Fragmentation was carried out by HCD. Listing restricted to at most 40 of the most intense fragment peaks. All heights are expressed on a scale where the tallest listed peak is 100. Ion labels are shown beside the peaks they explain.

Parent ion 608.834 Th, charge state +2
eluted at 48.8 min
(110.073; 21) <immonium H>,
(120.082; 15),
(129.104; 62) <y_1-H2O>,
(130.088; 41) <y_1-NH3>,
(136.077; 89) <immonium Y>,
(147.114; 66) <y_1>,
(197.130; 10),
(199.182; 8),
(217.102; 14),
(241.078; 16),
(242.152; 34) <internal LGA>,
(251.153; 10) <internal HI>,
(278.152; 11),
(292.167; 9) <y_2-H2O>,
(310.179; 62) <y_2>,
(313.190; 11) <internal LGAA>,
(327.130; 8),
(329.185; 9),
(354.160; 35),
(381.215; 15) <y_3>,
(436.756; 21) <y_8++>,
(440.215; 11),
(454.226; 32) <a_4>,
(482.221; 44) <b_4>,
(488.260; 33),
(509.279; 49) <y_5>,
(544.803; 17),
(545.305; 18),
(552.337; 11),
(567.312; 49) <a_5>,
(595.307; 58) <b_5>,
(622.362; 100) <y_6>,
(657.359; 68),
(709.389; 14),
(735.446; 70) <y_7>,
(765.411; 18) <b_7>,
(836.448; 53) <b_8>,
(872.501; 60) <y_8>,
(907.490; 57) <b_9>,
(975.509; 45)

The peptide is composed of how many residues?
It has 11 residues.

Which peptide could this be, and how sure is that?
ALC(cam)HILGAAYK, probability 0.99

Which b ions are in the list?
b4, b5, b7, b8 and b9.